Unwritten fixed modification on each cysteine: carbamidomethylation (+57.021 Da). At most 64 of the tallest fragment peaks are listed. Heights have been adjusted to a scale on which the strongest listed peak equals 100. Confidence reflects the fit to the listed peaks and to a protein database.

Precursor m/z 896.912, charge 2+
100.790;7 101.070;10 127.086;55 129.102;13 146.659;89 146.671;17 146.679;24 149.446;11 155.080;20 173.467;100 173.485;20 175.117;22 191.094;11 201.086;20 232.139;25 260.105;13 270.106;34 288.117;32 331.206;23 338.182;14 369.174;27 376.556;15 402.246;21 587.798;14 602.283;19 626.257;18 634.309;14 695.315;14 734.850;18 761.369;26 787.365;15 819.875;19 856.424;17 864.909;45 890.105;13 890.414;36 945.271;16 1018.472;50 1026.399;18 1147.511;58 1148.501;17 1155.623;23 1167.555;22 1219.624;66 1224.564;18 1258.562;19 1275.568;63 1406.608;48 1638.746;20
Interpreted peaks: {"y(1)": 175.117, "y(3)": 331.206, "y(4)": 402.246, "y(7)": 761.369, "y(8)": 890.414, "y(9)": 1018.472, "y(10)": 1147.511, "y(11)": 1275.568, "y(12)": 1406.608, "b(2)": 201.086, "b(3)": 288.117, "b(3)-H2O": 270.106, "b(4)-H2O": 369.174, "immonium Q": 101.070}
Match: AESVMQEQETEEAGVR (strong)
Calculated monoisotopic mass: 1791.7945 Da | Intensity explained: 35% | Backbone bonds with an ion: 11 of 15 | Precursor neutral mass: 1791.809 Da

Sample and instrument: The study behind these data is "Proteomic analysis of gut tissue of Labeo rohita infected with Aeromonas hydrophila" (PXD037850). organism=Labeo rohita. Sample details: material: intestine tissue; treatment: vehicle (PBS injection); time: 48 hours post infection. Cleaved with trypsin. Instrument: Orbitrap Fusion (fragmentation by HCD).